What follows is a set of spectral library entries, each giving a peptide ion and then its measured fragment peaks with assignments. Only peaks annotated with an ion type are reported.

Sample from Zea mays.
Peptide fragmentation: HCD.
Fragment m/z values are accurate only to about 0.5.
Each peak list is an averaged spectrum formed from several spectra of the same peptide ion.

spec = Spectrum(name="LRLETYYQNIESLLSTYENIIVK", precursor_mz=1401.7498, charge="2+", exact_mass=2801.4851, data={147.1: (46, "y1+"), 246.3: (53, "y2+"), 359.3: (45, "y3+"), 472.5: (38, "y4+"), 512.3: (38, "b4+"), 586.6: (35, "y5+"), 596.5: (38, "b5-NH3+"), 715.6: (51, "y6+"), 776.6: (34, "b6+"), 1066.7: (48, "y9+"), 1067.7: (56, "b8+"), 1068.7: (47, "b8+ isotope"), 1181.7: (44, "b9+"), 1294.8: (60, "b10+"), 1295.8: (44, "b10+ isotope"), 1393.0: (50, "parent-H2O++"), 1423.9: (43, "b11+"), 1424.8: (47, "b11+ isotope"), 1510.9: (39, "b12+"), 1624.0: (58, "b13+"), 1625.0: (48, "b13+ isotope"), 1737.0: (100, "b14+"), 1738.0: (76, "b14+ isotope")})
Estimated probability: 0.99

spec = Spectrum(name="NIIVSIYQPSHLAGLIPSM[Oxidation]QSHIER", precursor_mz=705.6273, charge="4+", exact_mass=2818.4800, data={136.0: (25, "imm(Y)"), 175.2: (18, "y1+"), 200.2: (100, "a2+"), 228.2: (45, "b2+"), 341.3: (33, "b3+"), 502.5: (17, "y8++"), 551.0: (58, "y9++"), 554.3: (12, "y4+"), 607.6: (12, "y10++"), 641.4: (15, "y5+"), 692.7: (10, "y12++"), 769.5: (11, "y6+"), 945.3: (27, "y17++"), 1003.6: (11, "y8+"), 1100.6: (66, "y9+"), 1101.6: (33, "y9+ isotope"), 1190.9: (10, "y21++")})
Estimated probability: 0.99

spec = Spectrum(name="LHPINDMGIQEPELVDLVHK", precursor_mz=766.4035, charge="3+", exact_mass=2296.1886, data={147.2: (14, "y1+"), 223.2: (18, "a2+"), 231.2: (25, "b4++"), 251.2: (66, "b2+"), 266.2: (20, "y2-H2O+"), 284.2: (39, "y2+"), 383.4: (14, "y3+"), 496.4: (24, "y4+"), 525.5: (43, "y9++"), 611.4: (35, "y5+"), 710.4: (26, "y6+ or y12++"), 821.5: (16, "b7+"), 823.5: (35, "y7+"), 878.5: (100, "b8+"), 879.5: (31, "b8+ isotope"), 991.7: (41, "b9+"), 992.5: (14, "b9+ isotope"), 1049.7: (98, "y9+"), 1050.7: (36, "y9+ isotope"), 1119.7: (15, "b10+"), 1178.7: (19, "y10+"), 1248.7: (21, "b11+"), 1289.7: (15, "y11-NH3+")})
Estimated probability: 0.99

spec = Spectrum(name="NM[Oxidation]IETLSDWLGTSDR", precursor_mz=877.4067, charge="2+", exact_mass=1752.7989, data={159.1: (17, "imm(W)"), 175.2: (29, "y1+"), 244.9: (13, "b2-NH3+"), 262.0: (100, "b2+"), 357.1: (8, "b3-H2O+"), 358.2: (11, "b3-NH3+"), 375.1: (32, "b3+"), 377.1: (12, "y3+"), 486.2: (19, "b4-H2O+"), 504.2: (14, "b4+"), 535.2: (33, "y5+"), 536.2: (7, "y5+ isotope"), 587.2: (12, "b5-H2O+"), 605.3: (8, "b5+"), 648.3: (22, "y6+"), 817.3: (9, "y7-NH3+"), 834.4: (42, "y7+"), 835.3: (11, "y7+ isotope"), 949.4: (27, "y8+"), 950.5: (8, "y8+ isotope"), 1036.4: (77, "y9+"), 1037.5: (21, "y9+ isotope"), 1149.5: (32, "y10+"), 1150.5: (11, "y10+ isotope"), 1232.7: (8, "y11-H2O+"), 1250.5: (42, "y11+"), 1251.6: (20, "y11+ isotope"), 1361.6: (12, "y12-H2O+"), 1379.7: (52, "y12+"), 1380.6: (24, "y12+ isotope"), 1474.7: (8, "y13-H2O+"), 1492.7: (30, "y13+"), 1493.8: (21, "y13+ isotope")})
Estimated probability: 0.99